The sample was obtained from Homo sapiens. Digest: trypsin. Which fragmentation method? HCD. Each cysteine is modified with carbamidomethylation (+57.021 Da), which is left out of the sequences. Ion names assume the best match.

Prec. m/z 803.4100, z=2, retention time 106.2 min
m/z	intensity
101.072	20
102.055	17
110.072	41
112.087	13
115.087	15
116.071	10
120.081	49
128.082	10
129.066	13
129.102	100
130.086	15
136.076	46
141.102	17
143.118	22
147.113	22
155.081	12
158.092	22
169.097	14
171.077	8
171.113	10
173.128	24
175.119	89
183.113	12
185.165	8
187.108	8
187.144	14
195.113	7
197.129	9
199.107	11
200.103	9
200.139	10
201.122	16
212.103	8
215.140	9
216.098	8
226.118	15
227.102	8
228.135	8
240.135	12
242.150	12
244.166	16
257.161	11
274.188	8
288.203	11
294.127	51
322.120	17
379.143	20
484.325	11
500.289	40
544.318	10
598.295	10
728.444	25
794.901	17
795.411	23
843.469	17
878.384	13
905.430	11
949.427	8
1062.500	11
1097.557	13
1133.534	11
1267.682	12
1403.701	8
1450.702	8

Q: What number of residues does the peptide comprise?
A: 14 residues in total.

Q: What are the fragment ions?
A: imm. Q 101.072, imm. R-NH3 112.087, imm. F 120.081, y1-NH3 158.092, y1 175.119, y2-NH3 257.161, y2 274.188, a2 294.127, b2 322.120, b3 379.143, y9^2 500.289, y5 544.318, y7 728.444, precursor-NH3^2 794.901, y8 843.469, b7 878.384, b8 949.427, b9 1062.500, y10-NH3 1097.557, b10 1133.534, y12-NH3 1267.682

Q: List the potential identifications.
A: [Carbamyl]-MFGIDRDAIAQAVR [99%]

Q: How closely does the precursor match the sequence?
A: The error is -2.4 ppm relative to the theoretical m/z of 803.4119.